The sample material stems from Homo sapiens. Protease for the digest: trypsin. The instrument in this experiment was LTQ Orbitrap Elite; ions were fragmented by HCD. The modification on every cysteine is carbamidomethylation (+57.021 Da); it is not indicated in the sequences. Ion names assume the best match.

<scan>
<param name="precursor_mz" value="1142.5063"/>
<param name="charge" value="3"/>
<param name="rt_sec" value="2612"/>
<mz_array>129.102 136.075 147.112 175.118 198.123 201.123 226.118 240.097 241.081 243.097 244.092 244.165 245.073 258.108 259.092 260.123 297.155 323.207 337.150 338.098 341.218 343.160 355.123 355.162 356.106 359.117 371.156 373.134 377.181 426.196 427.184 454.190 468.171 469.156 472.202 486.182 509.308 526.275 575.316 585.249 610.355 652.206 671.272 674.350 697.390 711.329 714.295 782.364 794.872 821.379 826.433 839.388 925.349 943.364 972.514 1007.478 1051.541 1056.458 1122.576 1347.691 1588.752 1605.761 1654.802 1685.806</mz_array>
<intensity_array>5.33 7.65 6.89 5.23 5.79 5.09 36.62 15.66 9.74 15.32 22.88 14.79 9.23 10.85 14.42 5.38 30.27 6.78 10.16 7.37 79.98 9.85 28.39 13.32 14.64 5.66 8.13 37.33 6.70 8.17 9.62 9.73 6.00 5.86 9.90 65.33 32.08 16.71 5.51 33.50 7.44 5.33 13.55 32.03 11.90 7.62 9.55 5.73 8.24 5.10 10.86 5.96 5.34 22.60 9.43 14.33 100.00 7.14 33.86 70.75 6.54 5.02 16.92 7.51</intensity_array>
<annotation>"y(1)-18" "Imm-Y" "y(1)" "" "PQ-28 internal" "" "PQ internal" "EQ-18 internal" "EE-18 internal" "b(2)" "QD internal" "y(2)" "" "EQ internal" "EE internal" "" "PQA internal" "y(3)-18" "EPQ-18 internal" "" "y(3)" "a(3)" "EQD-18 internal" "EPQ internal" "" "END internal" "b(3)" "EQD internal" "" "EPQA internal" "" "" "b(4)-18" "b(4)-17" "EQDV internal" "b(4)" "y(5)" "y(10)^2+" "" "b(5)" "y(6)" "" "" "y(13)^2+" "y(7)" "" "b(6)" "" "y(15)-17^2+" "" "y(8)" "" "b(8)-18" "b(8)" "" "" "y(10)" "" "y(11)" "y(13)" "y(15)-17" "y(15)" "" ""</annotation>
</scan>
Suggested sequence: [Acetyl]-AEQDVENDLLDYDEEEEPQAPQESTPAPPK 99%
Formula: C145H217N35O61
Mass error: +0.5 ppm
Matched intensity: 84%
Bonds covered: 17 of 29
Protein's organism: Homo sapiens
Measured neutral mass: 3424.497 Da